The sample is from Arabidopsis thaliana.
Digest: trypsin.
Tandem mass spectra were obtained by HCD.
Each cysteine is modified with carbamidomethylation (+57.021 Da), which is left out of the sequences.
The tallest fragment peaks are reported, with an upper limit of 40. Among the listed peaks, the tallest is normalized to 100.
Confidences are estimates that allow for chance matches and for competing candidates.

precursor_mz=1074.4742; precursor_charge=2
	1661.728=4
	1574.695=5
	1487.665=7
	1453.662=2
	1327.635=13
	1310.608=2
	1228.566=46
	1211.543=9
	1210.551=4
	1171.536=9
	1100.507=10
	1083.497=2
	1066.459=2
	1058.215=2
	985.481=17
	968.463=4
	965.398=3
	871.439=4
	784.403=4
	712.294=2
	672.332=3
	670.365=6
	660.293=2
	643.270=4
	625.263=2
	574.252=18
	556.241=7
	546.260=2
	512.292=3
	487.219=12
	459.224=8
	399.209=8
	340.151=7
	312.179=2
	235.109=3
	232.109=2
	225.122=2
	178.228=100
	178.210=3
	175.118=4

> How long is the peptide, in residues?
The peptide is 20 residues long.

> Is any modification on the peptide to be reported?
Affirmative: cyclisation to pyroglutamate on the N-terminus.

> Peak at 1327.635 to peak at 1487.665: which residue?
Spacing 160.030 -> cysteine (C) with carbamidomethylation, residue mass 160.031.

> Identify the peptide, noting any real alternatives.
(-17.03)-QIDFSSCVGADNSNGTLSHR, probability 99%

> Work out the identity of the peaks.
y1 (175.118) | b2 (225.122) | FS internal (235.109) | y2 (312.179) | b3 (340.151) | y3 (399.209) | a4 (459.224) | b4 (487.219) | y4 (512.292) | a5 (546.260) | b5-H2O (556.241) | b5 (574.252) | b6-H2O (643.270) | y6 (670.365) | y7 (784.403) | y8 (871.439) | y9-NH3 (968.463) | y9 (985.481) | y10 (1100.507) | y11 (1171.536) | y12-H2O (1210.551) | y12-NH3 (1211.543) | y12 (1228.566) | y13-NH3 (1310.608) | y13 (1327.635) | y14 (1487.665) | y15 (1574.695) | y16 (1661.728)

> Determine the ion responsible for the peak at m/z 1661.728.
The ion y16 gives the peak at m/z 1661.728; it corresponds to the last 16 residues (SSCVGADNSNGTLSHR), charge 1+.